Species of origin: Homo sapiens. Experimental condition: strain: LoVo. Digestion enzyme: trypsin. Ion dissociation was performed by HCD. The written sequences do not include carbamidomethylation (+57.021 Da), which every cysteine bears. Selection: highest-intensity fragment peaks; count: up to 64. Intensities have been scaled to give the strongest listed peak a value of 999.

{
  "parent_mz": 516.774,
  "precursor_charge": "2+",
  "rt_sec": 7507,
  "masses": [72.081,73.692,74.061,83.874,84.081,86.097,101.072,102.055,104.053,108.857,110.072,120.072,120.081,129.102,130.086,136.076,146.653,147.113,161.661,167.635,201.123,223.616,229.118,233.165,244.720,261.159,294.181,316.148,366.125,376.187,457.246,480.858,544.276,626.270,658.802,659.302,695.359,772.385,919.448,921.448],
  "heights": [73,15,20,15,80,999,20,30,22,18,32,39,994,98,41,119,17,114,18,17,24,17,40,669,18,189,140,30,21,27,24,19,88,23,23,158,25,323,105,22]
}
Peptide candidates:
  LFLDSYFK, 99%
Mods: none
Formula: C52H73N9O13
Observed mass: 1031.533 Da
Order not fixed by the main ion series: none
Marked peaks:
imm K-NH3 84.081
imm L/I 86.097
imm F 120.081
y1-H2O 129.102
y1-NH3 130.086
imm Y 136.076
y1 147.113
int. LD-CO 201.123
int. LD 229.118
a2 233.165
b2 261.159
y2 294.181
int. LDS 316.148
int. FLD 376.187
y3 457.246
y4 544.276
y5 659.302
y6 772.385
y7 919.448